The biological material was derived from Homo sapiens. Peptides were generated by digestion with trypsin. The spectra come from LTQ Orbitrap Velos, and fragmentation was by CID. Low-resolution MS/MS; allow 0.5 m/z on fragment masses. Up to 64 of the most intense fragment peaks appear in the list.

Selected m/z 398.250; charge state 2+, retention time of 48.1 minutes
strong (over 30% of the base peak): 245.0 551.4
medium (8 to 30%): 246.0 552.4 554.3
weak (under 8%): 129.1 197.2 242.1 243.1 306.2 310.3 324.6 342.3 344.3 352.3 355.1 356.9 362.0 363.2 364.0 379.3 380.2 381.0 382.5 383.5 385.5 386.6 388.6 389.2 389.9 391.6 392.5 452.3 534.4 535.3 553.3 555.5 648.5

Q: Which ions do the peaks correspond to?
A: {"242.1": "b2", "245.0": "y2", "344.3": "y3", "389.2": "parent-H2O²⁺", "452.3": "b4", "534.4": "b5-NH3", "535.3": "b5-NH3 M+1", "551.4": "b5", "552.4": "b5 M+1", "554.3": "y5", "555.5": "y5 M+1"}

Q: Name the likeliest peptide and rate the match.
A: KIPLVPE (confidence 0.95)

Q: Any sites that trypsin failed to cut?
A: Missed sites: 1, after K1.